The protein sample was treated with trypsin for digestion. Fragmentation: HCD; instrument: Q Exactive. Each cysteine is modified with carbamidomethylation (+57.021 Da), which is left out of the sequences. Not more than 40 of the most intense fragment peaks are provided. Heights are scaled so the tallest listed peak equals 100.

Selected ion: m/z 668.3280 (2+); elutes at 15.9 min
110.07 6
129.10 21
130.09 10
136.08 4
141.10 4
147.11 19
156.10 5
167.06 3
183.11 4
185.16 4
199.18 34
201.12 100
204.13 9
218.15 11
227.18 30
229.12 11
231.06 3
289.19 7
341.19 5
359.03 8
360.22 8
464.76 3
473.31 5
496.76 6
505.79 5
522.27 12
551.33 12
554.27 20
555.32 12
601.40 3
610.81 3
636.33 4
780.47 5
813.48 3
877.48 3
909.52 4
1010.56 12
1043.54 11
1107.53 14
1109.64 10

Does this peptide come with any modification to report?
Yes. On the peptide: deamidation on N3 and oxidation on M6.

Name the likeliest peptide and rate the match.
DIN[Deamidated]DEM[Oxidation]KIAAAK (very strong, 99%)

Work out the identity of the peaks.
[(201.12, "a2"), (129.10, "y1-H2O"), (554.27, "y10++"), (147.11, "y1"), (1107.53, "y10"), (522.27, "y10-CH4SO++"), (1043.54, "y10-CH4SO"), (229.12, "b2"), (218.15, "y2"), (130.09, "y1-NH3"), (360.22, "y4"), (289.19, "y3"), (496.76, "y9++"), (473.31, "y5"), (636.33, "p-CH4SO++"), (601.40, "y6"), (610.81, "y11++"), (231.06, "N[Deamidated]D internal"), (464.76, "y9-CH4SO++"), (877.48, "y8"), (813.48, "y8-CH4SO")]